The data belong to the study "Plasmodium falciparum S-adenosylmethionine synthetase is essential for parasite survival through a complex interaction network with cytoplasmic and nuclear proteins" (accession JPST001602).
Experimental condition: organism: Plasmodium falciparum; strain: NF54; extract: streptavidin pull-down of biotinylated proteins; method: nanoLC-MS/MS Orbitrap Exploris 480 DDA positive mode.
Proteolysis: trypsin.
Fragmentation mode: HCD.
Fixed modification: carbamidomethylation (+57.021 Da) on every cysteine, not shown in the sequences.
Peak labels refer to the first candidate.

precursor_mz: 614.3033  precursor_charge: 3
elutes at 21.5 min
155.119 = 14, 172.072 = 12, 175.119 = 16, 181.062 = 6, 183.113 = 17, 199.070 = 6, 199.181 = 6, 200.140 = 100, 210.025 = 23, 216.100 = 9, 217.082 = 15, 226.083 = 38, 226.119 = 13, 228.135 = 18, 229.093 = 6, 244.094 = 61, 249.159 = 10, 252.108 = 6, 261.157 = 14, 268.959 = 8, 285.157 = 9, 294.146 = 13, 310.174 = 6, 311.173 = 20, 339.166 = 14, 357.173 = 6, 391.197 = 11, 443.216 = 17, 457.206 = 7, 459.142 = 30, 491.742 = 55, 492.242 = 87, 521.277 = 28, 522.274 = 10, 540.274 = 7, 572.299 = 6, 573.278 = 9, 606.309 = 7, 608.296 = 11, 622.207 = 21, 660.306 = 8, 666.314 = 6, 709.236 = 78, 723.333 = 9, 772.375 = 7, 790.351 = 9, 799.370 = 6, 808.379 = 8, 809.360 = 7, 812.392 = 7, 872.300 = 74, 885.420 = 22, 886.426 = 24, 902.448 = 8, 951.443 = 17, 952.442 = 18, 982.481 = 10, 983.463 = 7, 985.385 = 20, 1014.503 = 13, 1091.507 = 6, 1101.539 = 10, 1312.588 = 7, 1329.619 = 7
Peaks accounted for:
m/z 261.157: y2
m/z 521.277: y4
m/z 772.375: y6
m/z 1014.503: y8
m/z 1101.539: y9
m/z 608.296: y10^2
m/z 1329.619: y11
m/z 228.135: b2
m/z 285.157: b3
m/z 1312.588: y11-NH3
m/z 200.140: a2
First choice: NIGNINNSLENHPYNK (prob. 99%)
Mods: none; Molecular formula: C78H121N25O27; Precursor error: +0.9 ppm; Explained intensity: 19%; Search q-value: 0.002; Measured neutral mass: 1839.888 Da
Likely interfering peptide: FKDLGEENFK [z=2] - b3 391.197, y5 666.314, y6 723.333, y8 951.443